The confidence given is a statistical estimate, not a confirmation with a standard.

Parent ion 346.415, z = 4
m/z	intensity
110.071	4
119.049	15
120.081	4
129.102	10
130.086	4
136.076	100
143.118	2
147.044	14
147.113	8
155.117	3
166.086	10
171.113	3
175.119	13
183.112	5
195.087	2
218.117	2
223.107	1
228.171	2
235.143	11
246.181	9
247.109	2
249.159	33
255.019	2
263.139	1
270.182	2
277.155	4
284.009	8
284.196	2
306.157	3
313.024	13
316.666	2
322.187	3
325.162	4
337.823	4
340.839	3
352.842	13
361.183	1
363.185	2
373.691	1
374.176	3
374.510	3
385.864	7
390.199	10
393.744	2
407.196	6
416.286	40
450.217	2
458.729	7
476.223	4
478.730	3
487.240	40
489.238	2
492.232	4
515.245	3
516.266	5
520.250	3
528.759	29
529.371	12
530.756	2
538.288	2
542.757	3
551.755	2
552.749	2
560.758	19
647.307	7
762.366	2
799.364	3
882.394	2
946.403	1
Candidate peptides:
1. YVM(ox)GHFRWDR 99%
Molecular formula: C63H87N19O15S; Matched intensity: 50%; Protein's organism: Homo sapiens; Neutral mass: 1381.631 Da; Order not fixed by the main ion series: W8-D9
Peak annotations: 110.07 H immonium, 120.08 F immonium, 136.08 Y immonium, 175.12 y1, 195.09 internal GH, 235.14 a2, 247.11 internal VM(ox), 263.14 b2, 306.16 y6+++, 316.67 y4++, 325.16 y7+++, 374.18 y8+++, 374.51 y8+++ isotope, 390.20 y5++, 407.20 y9+++, 450.22 y6-NH3++, 458.73 y6++, 476.22 y3, 478.73 y7-NH3++, 487.24 y7++, 528.76 y8-CH4SO++, 551.76 y8-H2O++, 560.76 y8++, 762.37 y5-NH3

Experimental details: The sample material stems from Homo sapiens. Protein cleavage by trypsin. Fragment ions were generated by HCD.